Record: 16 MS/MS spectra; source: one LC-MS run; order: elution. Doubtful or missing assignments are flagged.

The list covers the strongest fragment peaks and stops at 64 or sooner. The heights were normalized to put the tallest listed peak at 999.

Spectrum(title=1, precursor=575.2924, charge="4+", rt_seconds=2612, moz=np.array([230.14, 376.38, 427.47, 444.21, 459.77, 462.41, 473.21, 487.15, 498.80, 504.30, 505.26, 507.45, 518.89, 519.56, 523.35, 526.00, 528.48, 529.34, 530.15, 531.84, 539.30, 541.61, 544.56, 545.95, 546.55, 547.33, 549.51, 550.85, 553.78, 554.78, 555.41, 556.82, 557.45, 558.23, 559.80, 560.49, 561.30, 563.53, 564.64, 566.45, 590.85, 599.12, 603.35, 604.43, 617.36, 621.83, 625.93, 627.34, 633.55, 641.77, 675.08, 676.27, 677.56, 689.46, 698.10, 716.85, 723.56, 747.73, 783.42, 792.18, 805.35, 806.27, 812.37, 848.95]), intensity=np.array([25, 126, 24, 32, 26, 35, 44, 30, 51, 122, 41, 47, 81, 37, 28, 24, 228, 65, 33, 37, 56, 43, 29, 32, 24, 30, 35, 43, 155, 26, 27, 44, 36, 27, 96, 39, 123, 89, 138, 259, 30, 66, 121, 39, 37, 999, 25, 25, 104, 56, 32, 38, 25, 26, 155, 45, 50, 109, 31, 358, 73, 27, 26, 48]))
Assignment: [+229.1629]-DIAFEVEDC[+57.0215]DHIVQK[+229.1629] + a sodium ion in place of a proton (+21.982 Da) (site open) - 90%
Precursor neutral mass: 2297.140 Da
Assignments:
376.38 → y1
504.30 → y2
505.26 → y2 iso1
528.48 → b7++
564.64 → y7++
603.35 → y3
604.43 → y3 iso1
621.83 → y8++
676.27 → b4
698.10 → y9++
747.73 → y10++
792.18 → b11++
805.35 → b5
806.27 → b5 iso1

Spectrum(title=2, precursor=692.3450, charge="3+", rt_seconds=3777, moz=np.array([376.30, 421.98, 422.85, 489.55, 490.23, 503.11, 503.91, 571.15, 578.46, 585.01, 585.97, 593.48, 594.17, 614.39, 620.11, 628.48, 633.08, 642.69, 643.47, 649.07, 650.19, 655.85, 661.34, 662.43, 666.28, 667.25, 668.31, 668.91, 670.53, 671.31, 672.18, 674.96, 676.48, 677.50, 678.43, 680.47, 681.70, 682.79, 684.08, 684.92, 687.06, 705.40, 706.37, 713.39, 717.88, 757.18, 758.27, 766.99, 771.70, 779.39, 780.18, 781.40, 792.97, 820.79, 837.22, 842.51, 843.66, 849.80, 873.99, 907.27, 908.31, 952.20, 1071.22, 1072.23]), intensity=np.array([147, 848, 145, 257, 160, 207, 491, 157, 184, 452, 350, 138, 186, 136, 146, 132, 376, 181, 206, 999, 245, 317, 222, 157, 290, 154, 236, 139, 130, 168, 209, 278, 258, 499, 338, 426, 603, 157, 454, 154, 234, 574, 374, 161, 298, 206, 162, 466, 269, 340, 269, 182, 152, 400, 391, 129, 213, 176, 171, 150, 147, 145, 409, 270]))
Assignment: [+229.1629]-SFIQHYYQLFDNDR - 35%
Precursor neutral mass: 2074.013 Da
Assignments:
421.98 → b5++
585.01 → b7++
649.07 → b8++
666.28 → y5
667.25 → y5 iso1
705.40 → b4 or b9++
779.39 → y6
842.51 → b5
907.27 → y7

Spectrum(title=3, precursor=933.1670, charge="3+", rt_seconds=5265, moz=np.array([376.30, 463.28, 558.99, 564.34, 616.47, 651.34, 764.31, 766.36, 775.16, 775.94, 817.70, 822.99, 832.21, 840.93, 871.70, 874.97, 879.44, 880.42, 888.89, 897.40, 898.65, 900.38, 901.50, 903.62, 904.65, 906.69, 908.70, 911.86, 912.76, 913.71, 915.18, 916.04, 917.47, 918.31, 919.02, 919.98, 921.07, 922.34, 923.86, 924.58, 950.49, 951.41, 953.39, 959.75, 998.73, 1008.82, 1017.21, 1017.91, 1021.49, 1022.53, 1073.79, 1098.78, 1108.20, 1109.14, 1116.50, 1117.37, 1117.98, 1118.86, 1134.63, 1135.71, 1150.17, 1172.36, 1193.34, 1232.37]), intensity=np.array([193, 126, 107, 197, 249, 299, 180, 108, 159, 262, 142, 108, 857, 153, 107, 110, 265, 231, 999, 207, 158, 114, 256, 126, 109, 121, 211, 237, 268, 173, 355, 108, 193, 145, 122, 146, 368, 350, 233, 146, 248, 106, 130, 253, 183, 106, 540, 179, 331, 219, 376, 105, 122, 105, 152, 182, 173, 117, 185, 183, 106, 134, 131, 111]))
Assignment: [+229.1629]-VSTEGHLYN[+0.9840]GFNIIAADLSTSK[+229.1629] isolated at M+1 - 85%; [+229.1629]-VSTEGHLYNGFN[+0.9840]IIAADLSTSK[+229.1629] isolated at M+1 - 5%
Monoisotopic mass: 2795.4747 Da; Precursor neutral mass: 2796.479 Da (M+1 peak)
Assignments, taking the likeliest candidate:
376.30 → y1
463.28 → y2
564.34 → y3
616.47 → b9++
651.34 → y4
764.31 → y5
766.36 → b12-H2O++
832.21 → b13++
840.93 → y14++
879.44 → y6
888.89 → b14++
915.18 → b15-H2O++
922.34 → y15++
923.86 → b15++
950.49 → y7
951.41 → y7 iso1
953.39 → b7
959.75 → b16++
1017.21 → b17++
1021.49 → y8
1022.53 → y8 iso1
1073.79 → b18++
1108.20 → b19-H2O++
1116.50 → b8
1134.63 → y9

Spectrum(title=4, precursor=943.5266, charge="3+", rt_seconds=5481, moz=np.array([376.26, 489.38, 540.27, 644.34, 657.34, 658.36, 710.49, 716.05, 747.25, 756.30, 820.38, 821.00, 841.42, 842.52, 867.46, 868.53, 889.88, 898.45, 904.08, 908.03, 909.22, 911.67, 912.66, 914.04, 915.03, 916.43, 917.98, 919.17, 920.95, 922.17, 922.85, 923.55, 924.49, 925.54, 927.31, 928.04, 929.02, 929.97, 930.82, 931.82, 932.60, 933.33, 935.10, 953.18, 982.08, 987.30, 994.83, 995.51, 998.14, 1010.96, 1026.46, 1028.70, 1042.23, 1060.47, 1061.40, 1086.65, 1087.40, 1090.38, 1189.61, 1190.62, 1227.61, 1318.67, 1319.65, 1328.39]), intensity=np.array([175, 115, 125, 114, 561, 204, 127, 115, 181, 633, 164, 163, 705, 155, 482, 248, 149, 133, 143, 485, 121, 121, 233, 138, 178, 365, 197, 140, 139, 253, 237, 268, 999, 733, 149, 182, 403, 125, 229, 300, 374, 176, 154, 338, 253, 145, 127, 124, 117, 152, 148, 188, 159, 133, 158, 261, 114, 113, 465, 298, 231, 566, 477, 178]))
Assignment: [+229.1629]-IVSW[+31.9898]SQAGVEPSVM[+15.9949]GVGPIPAIK[+229.1629] - 80%
Precursor neutral mass: 2827.558 Da
Assignments:
376.26 → y1
489.38 → y2
657.34 → y4
658.36 → y4 iso1
747.25 → b4
756.30 → y13++
820.38 → y14++
867.46 → y6
868.53 → y6 iso1
898.45 → y16++
924.49 → y7
925.54 → y7 iso1
953.18 → b16++
998.14 → y18++
1086.65 → b19++
1090.38 → b8
1189.61 → b9
1190.62 → b9 iso1
1227.61 → y10
1318.67 → b10
1319.65 → b10 iso1

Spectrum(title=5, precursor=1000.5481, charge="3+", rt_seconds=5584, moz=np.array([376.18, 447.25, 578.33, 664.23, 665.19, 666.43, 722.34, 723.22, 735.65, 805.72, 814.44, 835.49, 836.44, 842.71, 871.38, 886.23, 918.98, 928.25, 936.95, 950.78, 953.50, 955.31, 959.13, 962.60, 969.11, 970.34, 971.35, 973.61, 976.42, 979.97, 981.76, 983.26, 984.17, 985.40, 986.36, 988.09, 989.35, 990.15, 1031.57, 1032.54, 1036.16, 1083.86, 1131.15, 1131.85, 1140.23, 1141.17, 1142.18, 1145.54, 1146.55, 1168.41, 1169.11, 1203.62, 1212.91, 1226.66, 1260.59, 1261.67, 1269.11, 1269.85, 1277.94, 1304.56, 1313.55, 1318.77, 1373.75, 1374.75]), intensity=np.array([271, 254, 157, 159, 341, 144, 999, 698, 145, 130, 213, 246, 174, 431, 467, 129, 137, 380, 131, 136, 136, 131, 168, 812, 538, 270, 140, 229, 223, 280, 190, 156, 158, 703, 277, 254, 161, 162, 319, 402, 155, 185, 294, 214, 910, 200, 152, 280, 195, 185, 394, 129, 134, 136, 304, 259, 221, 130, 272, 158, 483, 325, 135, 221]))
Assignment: EK[+229.1629]QWVDQSSPVLLDNPVLGSMAK[+229.1629] - 90%
Monoisotopic mass: 2998.6203 Da; Mass error: +0.7 ppm; Precursor neutral mass: 2998.622 Da
Assignments:
376.18 → y1
447.25 → y2
578.33 → y3
665.19 → y4
722.34 → y5
835.49 → y6
918.98 → b14-H2O++
928.25 → b14++
985.40 → b15++
1031.57 → y8
1145.54 → y9
1146.55 → y9 iso1
1260.59 → y10
1261.67 → y10 iso1
1373.75 → y11

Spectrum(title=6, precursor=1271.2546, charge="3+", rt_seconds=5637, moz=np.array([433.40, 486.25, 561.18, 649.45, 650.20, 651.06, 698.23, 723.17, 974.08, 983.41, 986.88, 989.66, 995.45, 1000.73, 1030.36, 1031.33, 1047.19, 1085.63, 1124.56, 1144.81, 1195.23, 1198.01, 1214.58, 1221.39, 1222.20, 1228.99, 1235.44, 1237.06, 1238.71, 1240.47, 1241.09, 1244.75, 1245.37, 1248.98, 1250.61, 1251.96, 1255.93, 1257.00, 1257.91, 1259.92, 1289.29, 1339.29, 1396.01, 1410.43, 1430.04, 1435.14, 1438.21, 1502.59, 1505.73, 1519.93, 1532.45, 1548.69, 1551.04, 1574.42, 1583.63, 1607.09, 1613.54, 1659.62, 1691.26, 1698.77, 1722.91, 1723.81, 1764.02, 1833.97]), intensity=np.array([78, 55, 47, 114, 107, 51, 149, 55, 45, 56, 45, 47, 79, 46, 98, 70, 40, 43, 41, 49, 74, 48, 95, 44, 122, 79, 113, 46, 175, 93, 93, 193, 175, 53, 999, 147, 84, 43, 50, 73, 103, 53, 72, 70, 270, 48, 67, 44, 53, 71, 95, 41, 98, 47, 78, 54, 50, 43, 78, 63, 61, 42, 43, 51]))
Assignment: [+229.1629]-QAGYPFTEDM[+15.9949]NGFQQEGFGWMDMTVHQGK[+229.1629] isolated at M+1 - 45%; [+229.1629]-QAGYPFTEDMNGFQQEGFGWM[+15.9949]DMTVHQGK[+229.1629] isolated at M+1 - 30%; [+229.1629]-QAGYPFTEDMNGFQQEGFGWMDM[+15.9949]TVHQGK[+229.1629] isolated at M+1 - 15%
Precursor neutral mass: 3810.742 Da (M+1 peak)
Assignments, taking the likeliest candidate:
433.40 → y2
486.25 → b3
649.45 → b4
1144.81 → y8
1238.71 → b9
1722.91 → y13
1723.81 → y13 iso1
1833.97 → y14-H2O

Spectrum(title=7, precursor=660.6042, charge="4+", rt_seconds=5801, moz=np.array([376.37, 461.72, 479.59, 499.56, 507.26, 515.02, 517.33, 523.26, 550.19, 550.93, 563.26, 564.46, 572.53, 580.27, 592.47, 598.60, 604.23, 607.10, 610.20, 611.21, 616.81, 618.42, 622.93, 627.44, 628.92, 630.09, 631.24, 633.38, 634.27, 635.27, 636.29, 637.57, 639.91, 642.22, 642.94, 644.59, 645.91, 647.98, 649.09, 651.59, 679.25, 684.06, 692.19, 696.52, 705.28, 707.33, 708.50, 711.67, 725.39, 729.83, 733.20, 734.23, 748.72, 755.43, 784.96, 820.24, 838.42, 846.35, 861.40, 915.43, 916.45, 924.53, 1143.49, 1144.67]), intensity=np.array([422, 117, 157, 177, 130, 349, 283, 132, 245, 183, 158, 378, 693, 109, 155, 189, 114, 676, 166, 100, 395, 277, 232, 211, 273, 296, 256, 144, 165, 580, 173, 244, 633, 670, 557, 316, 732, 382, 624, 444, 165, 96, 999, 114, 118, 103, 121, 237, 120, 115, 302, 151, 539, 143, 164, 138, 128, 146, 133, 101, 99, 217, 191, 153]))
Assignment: [+229.1629]-NSGM[+15.9949]PPGAAAIAVLPVTLDTPMNR isolated at M+1 - 85%
Monoisotopic mass: 2637.3821 Da; Precursor neutral mass: 2638.388 Da (M+1 peak)
Assignments:
517.33 → y4
572.53 → y10++
618.42 → y5
628.92 → y11++
635.27 → b4
636.29 → b4 iso1
642.22 → b12++
692.19 → b13++
733.20 → y6
734.23 → y6 iso1
748.72 → b14++
846.35 → y7
1143.49 → y10
1144.67 → y10 iso1

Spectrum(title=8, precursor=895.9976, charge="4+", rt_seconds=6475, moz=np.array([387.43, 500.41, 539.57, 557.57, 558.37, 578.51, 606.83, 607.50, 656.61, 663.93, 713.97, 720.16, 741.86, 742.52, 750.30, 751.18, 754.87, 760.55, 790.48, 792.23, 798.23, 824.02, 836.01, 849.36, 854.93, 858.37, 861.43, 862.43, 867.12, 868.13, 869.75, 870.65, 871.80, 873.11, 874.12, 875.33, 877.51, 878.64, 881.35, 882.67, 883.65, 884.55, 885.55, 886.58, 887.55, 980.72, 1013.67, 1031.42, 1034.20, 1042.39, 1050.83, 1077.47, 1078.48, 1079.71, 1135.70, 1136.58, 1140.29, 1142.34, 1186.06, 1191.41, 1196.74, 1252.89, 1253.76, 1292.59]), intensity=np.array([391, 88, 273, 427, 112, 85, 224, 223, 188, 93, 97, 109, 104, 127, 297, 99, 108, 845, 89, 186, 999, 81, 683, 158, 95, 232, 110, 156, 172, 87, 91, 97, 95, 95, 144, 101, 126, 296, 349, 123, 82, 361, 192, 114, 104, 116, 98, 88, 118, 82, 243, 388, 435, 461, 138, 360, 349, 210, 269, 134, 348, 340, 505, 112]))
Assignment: unassigned
Precursor neutral mass: 3579.961 Da

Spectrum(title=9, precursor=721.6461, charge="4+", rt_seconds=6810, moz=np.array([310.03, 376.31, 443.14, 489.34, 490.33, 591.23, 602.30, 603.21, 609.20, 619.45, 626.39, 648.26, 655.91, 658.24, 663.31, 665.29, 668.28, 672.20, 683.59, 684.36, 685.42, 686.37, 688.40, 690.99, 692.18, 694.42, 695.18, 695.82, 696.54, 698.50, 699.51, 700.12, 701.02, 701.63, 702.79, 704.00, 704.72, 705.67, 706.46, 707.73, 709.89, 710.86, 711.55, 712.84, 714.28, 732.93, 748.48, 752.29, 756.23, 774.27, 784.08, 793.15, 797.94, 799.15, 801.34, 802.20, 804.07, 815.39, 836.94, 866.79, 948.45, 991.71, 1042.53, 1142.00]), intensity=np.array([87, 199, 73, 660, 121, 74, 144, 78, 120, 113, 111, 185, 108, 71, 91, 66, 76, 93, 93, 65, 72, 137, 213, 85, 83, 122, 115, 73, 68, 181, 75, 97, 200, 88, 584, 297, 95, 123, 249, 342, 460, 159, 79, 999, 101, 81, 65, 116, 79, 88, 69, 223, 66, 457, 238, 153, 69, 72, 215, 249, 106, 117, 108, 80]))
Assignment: [+229.1629]-IITMLPSSM[+15.9949]NAVEVYSGAN[+0.9840]GILK[+229.1629] - 75%
Precursor neutral mass: 2882.555 Da
Assignments:
376.31 → y1
489.34 → y2
490.33 → y2 iso1
602.30 → y3
626.39 → y10++
688.40 → b4
690.99 → y11++
702.79 → b11++
752.29 → b12++
801.34 → b5
802.20 → b5 iso1
866.79 → b14++
948.45 → b15++
991.71 → b16++
1142.00 → b20++

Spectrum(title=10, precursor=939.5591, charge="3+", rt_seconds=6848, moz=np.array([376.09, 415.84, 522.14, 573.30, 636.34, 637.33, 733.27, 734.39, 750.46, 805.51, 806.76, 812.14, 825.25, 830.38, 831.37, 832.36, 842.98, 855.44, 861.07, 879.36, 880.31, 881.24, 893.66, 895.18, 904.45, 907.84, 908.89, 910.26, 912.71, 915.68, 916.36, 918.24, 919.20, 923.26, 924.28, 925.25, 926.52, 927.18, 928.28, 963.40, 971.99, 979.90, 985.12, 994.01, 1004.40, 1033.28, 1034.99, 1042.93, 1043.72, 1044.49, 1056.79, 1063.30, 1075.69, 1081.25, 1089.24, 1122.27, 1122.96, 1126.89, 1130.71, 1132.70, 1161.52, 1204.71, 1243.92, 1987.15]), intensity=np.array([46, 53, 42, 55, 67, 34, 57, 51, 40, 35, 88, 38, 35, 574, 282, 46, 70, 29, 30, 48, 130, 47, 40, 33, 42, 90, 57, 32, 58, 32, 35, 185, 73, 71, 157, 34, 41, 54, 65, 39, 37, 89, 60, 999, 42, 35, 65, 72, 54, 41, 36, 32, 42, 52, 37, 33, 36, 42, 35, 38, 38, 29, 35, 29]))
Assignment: [+229.1629]-DLDIK[+229.1629]PVTTGLFNLPPPYK[+229.1629] isolated at M+1 - 90%
Monoisotopic mass: 2814.6504 Da; Precursor neutral mass: 2815.655 Da (M+1 peak)
Assignments:
376.09 → y1
415.84 → y5++
573.30 → b3
636.34 → y3
637.33 → y3 iso1
733.27 → y4
806.76 → b11++
830.38 → y5
831.37 → y5 iso1
880.31 → b12++
926.52 → y6-NH3
994.01 → b14++
1122.27 → y16++
1204.71 → y8

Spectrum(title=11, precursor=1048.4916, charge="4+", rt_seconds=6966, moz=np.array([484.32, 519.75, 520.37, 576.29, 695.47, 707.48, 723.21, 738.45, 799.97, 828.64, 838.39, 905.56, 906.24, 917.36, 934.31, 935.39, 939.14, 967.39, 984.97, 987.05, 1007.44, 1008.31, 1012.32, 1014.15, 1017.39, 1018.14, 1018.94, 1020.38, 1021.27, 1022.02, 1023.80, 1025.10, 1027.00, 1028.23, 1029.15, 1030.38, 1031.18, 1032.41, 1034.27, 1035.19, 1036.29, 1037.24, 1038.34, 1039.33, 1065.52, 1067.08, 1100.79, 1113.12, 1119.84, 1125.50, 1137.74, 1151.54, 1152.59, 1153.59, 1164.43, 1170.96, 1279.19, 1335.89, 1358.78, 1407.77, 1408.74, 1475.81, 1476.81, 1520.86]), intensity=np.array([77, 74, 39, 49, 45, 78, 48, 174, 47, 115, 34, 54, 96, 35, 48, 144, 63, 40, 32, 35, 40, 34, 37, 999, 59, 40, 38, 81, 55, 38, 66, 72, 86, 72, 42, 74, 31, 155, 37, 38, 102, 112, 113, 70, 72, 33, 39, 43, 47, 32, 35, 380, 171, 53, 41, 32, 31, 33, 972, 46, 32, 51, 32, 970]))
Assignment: [+229.1629]-QSDFMEALPQVPGSFMEGQLLGPGSPSHGAADC[+57.0215]GGC[+57.0215]LR isolated at M+1 - 25%; [+229.1629]-QSDFMEALPQVPGSFMEGQ[+0.9840]LLGPGSPSHGAADC[+57.0215]GGC[+57.0215]LR - 10%
Precursor neutral mass: 4189.937 Da (M+1 peak)
Assignments, taking the likeliest candidate:
707.48 → b4
738.45 → b11++
828.64 → y17++
838.39 → b5
967.39 → b6
1014.15 → y30+++
1020.38 → b7-H2O
1021.27 → b7-H2O iso1
1036.29 → y10
1038.34 → b7
1039.33 → b7 iso1
1151.54 → b8
1152.59 → b8 iso1
1407.77 → y28++
1475.81 → b11
1476.81 → b11 iso1

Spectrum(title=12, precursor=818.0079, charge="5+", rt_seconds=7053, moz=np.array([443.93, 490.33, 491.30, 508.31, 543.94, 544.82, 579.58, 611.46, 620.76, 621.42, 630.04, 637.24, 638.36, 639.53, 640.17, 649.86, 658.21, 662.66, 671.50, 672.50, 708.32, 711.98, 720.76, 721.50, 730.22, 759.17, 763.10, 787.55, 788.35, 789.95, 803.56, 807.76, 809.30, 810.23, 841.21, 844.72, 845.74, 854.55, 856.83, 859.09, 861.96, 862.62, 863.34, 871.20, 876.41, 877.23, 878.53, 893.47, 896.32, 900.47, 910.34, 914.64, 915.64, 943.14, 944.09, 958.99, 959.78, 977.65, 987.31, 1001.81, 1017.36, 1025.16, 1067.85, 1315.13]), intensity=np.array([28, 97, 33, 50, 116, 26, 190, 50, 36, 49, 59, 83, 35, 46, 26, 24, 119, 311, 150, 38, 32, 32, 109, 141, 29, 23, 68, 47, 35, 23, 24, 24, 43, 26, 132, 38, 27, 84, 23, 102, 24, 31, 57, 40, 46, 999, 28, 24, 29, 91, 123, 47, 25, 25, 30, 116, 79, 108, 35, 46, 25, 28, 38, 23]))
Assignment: [+229.1629]-MLHFQEAATTVPPMC[+57.0215]LLPNSHYEQVMTAFGGK[+229.1629] + a sodium ion in place of a proton (+21.982 Da) (site open) - 40%
Precursor neutral mass: 4085.003 Da
Assignments:
490.33 → y3
491.30 → y3 iso1
543.94 → b7++
579.58 → b8++
611.46 → b3
637.24 → y4
638.36 → y4 iso1
671.50 → y16-H2O+++ or b10-H2O++
708.32 → y5
877.23 → y21+++
958.99 → y15++

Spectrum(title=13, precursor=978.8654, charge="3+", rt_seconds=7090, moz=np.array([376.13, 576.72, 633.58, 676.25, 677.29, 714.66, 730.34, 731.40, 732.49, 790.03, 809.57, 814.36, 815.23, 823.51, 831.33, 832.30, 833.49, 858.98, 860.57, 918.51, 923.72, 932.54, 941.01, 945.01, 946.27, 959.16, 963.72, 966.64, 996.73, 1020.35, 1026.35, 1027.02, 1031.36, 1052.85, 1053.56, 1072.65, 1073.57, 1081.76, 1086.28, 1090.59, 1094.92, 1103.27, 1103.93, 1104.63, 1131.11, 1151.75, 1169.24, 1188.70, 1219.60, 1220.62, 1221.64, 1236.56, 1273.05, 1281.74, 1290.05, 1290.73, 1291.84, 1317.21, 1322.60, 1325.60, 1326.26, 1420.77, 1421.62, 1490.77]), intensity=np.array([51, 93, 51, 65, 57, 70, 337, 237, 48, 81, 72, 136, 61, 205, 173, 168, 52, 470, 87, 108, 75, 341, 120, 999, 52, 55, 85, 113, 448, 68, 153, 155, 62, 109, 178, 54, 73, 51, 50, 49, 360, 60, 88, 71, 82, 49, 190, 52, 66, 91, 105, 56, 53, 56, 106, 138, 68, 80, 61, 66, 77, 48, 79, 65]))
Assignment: unknown
Precursor neutral mass: 2933.574 Da

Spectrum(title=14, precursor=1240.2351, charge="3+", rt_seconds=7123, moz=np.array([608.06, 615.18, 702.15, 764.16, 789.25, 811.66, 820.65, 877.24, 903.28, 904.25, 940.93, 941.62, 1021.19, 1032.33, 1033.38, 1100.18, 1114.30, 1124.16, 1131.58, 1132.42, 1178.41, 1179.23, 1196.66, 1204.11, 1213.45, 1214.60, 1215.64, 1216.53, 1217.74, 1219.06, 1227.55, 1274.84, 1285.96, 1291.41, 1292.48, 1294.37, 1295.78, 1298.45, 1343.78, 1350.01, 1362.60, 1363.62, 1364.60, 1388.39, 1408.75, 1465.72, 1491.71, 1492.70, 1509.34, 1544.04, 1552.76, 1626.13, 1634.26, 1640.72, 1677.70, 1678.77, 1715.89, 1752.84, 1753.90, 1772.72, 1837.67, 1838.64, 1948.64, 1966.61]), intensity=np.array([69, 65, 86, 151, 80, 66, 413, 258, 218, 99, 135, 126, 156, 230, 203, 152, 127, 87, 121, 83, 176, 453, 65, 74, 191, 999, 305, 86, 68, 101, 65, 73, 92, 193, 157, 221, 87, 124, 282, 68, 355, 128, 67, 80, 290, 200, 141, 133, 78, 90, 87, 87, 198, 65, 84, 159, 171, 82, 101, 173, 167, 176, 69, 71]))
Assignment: [+229.1629]-TIHN[+0.9840]QEFDPTNLLQC[+57.0215]WEAC[+57.0215]VENSSYYNR - 50%; [+229.1629]-TIHNQ[+0.9840]EFDPTNLLQC[+57.0215]WEAC[+57.0215]VENSSYYNR - 25%; [+229.1629]-TIHNQEFDPTN[+0.9840]LLQC[+57.0215]WEAC[+57.0215]VENSSYYNR - 10%
Precursor neutral mass: 3717.683 Da
Assignments, taking the likeliest candidate:
608.06 → b8++
615.18 → y4
702.15 → y5
789.25 → y6
820.65 → b12++
903.28 → y7
904.25 → y7 iso1
941.62 → b14++
1032.33 → y8
1114.30 → b16++ or y9-NH3
1179.23 → b17++
1204.11 → y19++
1214.60 → b18++
1285.96 → b19-NH3++ or b19-H2O++
1291.41 → y10
1292.48 → y10 iso1
1294.37 → b19++
1362.60 → y11
1363.62 → y11 iso1
1408.75 → b21++
1465.72 → b22++
1509.34 → b23++
1552.76 → b24++
1634.26 → b25++
1640.72 → b12
1677.70 → y13
1715.89 → b26++
1753.90 → b13
1772.72 → b27++
1837.67 → y14
1838.64 → y14 iso1
1948.64 → y15-NH3

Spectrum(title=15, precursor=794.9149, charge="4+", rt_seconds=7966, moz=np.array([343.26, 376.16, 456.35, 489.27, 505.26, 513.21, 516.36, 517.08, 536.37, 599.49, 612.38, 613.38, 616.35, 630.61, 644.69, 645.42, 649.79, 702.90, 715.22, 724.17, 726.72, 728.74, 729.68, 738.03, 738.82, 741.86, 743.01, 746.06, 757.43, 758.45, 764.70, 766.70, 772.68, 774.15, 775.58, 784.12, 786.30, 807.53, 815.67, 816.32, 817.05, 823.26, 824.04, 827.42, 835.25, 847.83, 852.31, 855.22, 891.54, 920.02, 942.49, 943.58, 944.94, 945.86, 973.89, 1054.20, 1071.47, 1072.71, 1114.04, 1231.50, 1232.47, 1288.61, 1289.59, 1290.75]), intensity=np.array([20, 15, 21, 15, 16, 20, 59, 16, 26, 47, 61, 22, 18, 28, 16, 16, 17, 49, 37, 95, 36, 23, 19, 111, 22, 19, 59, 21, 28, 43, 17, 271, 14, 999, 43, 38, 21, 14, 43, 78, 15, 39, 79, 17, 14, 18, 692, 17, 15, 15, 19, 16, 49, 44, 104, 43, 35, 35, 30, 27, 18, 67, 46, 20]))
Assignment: [+229.1629]-IIGVNTDEC[+57.0215]GWGVPMFM[+15.9949]GLDHIIK[+229.1629] - 55%; [+229.1629]-IIGVNTDEC[+57.0215]GWGVPM[+15.9949]FMGLDHIIK[+229.1629] - 45%
Precursor neutral mass: 3175.630 Da
Assignments, taking the likeliest candidate:
456.35 → b2
612.38 → b4
613.38 → b4 iso1
738.03 → b11++
757.43 → b12-H2O++
766.70 → b12++
774.15 → y11++
852.31 → y13++
944.94 → y14++
973.89 → y15++
1071.47 → b8
1231.50 → b9
1232.47 → b9 iso1
1288.61 → b10
1289.59 → b10 iso1

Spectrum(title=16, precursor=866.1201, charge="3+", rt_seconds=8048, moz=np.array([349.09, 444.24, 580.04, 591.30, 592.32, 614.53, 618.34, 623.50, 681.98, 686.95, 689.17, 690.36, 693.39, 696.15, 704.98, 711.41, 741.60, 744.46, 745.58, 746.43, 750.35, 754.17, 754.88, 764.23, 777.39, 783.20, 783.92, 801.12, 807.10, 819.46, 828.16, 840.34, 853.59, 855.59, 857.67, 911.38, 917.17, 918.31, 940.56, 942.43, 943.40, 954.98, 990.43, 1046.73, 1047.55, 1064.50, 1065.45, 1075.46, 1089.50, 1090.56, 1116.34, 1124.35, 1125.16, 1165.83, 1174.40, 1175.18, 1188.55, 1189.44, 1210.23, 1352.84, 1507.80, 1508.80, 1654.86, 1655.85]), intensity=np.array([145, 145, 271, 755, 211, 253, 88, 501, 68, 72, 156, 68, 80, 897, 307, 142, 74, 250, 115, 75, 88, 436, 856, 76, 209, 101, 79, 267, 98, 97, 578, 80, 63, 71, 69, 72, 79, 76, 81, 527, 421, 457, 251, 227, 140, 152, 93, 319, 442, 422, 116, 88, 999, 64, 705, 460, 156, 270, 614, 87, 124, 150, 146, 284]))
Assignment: [+229.1629]-TLFPGQGNNSYVFPGVALGVVAC[+57.0215] - 90%
Monoisotopic mass: 2595.3358 Da; Mass error: +1.0 ppm; Precursor neutral mass: 2595.338 Da
Assignments:
349.09 → y3
444.24 → b2
580.04 → b9++
591.30 → b3
592.32 → b3 iso1
618.34 → y6
623.50 → b10++
689.17 → y7
690.36 → y7 iso1
704.98 → b11++
754.88 → b12++
828.16 → b13++
853.59 → y17-H2O++
855.59 → b6-H2O
942.43 → y10
954.98 → b16++
990.43 → b17++
1046.73 → b18++
1075.46 → b19++
1089.50 → y11
1174.40 → b21++
1188.55 → y12
1507.80 → b12
1654.86 → b13

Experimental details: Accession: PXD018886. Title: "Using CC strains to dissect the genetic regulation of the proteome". Biological source: Mus musculus. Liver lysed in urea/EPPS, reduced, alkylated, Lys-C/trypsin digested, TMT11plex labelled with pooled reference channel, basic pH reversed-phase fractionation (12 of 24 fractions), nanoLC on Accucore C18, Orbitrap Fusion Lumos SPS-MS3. Recorded for this sample: material: liver; strain: Collaborative Cross inbred strains (mixed); mixed: 10 Collaborative Cross mice of both sexes plus pooled reference channel. Digested with trypsin. Fragmentation was carried out by CID, with Orbitrap Fusion Lumos as the instrument. Fragment tolerance: 0.5 m/z.